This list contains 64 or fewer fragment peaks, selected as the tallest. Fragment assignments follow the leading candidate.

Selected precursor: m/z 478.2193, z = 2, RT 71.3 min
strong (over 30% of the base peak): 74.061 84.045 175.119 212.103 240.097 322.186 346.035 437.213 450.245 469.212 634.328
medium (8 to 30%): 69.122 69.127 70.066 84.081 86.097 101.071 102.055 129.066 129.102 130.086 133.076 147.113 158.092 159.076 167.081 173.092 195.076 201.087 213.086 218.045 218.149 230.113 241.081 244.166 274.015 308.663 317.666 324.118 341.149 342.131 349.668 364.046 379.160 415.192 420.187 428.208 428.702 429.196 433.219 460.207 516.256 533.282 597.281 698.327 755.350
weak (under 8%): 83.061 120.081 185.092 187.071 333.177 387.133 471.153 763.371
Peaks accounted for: {"175.119": "y1 +R", "322.186": "y2 +F", "450.245": "y3 +Q", "597.281": "y4 +M(+15.99)", "698.327": "y5 +T", "349.668": "y5++", "158.092": "y1-NH3", "433.219": "y3-NH3", "533.282": "y4-CH4SO", "634.328": "y5-CH4SO", "317.666": "y5-CH4SO++", "763.371": "y6-CH4SO", "240.097": "b2-H2O", "241.081": "b2-NH3", "341.149": "b3-H2O", "342.131": "b3-NH3", "101.071": "a1", "230.113": "a2", "469.212": "p-H2O++", "74.061": "immonium T", "84.045": "immonium E-H2O", "102.055": "immonium E", "120.081": "immonium F"}
Top hit: QETM(+15.99)QFR
Est. probability: 99%
Alternatives: none found
Mods: oxidation on M4
Molecular formula: C39H62N12O14S
Theoretical neutral mass: 954.4229 Da
Bond coverage: 5 of 6
Observed mass: 954.424 Da
Residues whose order the peaks leave open: Q1-E2

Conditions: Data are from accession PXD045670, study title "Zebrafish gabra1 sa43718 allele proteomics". Biological source: Danio rerio. Experimental condition: material: whole brain homogenate. The proteins underwent trypsin digestion. Recorded on Q Exactive.